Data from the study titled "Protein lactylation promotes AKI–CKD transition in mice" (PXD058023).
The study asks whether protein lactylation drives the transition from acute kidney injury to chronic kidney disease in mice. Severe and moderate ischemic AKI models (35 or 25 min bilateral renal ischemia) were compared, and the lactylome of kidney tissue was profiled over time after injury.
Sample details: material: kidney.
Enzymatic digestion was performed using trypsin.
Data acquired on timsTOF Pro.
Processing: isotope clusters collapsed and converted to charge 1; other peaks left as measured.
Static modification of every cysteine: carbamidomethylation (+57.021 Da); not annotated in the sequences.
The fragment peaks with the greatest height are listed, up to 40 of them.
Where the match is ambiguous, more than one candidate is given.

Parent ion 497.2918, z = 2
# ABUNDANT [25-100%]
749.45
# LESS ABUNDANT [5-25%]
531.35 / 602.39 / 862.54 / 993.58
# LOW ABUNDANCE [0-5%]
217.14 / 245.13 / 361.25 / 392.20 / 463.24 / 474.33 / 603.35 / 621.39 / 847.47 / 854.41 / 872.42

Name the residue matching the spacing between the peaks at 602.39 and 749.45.
The spacing comes out at 147.06. That corresponds to phenylalanine (F), residue mass 147.07.

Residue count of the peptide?
Length: 8 residues.

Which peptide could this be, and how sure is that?
MIFAGIK(hib)K - fairly high, 90%

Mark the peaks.
217.14: a2 | 245.13: b2 | 361.25: y2 | 392.20: b3 | 463.24: b4 | 474.33: y3 | 531.35: y4 | 602.39: y5 | 749.45: y6 | 847.47: b7 | 862.54: y7 | 993.58: parent

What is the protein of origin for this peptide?
Cytochrome c, testis-specific (Cyct, P00015), residues 81 to 88; the same sequence is also encoded elsewhere (other genes: 3).

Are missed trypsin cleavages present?
Count: 0.

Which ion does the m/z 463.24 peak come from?
At m/z 463.24: b4, corresponding to the first 4 residues (MIFA), charge 1+.